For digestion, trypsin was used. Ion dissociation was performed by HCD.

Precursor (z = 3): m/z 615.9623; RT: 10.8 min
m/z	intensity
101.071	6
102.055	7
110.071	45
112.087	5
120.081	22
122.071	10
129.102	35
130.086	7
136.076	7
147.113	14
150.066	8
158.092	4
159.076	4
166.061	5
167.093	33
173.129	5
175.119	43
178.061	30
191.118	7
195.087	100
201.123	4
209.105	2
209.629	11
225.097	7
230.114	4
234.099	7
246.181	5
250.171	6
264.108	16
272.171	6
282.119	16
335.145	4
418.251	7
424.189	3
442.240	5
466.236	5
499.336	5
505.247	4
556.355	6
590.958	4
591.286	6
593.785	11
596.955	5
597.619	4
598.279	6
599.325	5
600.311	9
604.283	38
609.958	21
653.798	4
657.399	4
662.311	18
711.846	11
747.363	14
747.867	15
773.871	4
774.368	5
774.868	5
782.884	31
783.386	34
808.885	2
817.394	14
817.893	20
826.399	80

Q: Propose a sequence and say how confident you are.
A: GHSAAVHSFAFSNDSRR, 98%

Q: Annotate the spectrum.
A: 110.071 -> H immonium, 112.087 -> R-NH3 immonium, 120.081 -> F immonium, 158.092 -> y1-NH3, 159.076 -> internal SA, 167.093 -> a2, 175.119 -> y1, 195.087 -> b2, 209.629 -> y3++, 225.097 -> internal HS, 230.114 -> internal SAA, 264.108 -> b3-H2O, 282.119 -> b3, 335.145 -> b4-H2O, 418.251 -> y3, 424.189 -> b5, 505.247 -> b6-H2O, 593.785 -> y10++, 596.955 -> y16+++, 609.958 -> p-H2O+++, 653.798 -> y11-NH3++, 662.311 -> y11++, 711.846 -> y12++, 773.871 -> y14-H2O++, 774.368 -> y14-NH3++, 774.868 -> y14-NH3++ isotope, 782.884 -> y14++, 783.386 -> y14++ isotope, 817.394 -> y15-H2O++, 817.893 -> y15-NH3++, 826.399 -> y15++